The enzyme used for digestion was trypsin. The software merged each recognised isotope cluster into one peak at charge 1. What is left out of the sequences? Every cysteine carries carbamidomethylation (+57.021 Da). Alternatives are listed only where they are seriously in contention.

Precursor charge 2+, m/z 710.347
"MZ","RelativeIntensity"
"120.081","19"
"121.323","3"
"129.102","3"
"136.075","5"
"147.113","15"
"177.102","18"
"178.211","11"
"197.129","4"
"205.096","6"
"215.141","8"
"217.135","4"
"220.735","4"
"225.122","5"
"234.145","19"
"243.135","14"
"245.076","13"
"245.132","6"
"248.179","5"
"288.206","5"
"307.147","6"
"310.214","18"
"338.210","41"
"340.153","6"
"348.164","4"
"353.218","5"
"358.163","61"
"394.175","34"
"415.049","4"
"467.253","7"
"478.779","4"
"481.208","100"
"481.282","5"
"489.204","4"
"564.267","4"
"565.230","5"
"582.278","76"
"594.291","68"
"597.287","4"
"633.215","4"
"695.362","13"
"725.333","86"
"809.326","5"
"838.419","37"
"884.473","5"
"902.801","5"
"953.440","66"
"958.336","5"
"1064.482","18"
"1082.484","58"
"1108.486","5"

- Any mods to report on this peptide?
  Yes, specifically cyclisation to pyroglutamate on the N-terminus.

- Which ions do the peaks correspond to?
  147.113 y1 | 234.145 y2 | 394.175 y3 | 481.208 y4 | 594.291 y5 | 725.333 y6 | 838.419 y7 | 953.440 y8 | 1082.484 y9 | 225.122 b2 | 338.210 b3 | 467.253 b4 | 582.278 b5 | 695.362 b6 | 129.102 y1-H2O | 1064.482 y9-H2O | 564.267 b5-H2O | 197.129 a2 | 310.214 a3 | 215.141 int(IE-CO) | 217.135 int(LM-CO) | 243.135 int(IE) | 245.076 int(ED) | 245.132 int(LM) | 340.153 int(IED-H2O) | 358.163 int(IED) | 489.204 int(EDLM)

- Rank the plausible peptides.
  (pyro)-QLIEDLMLSCSK (99%)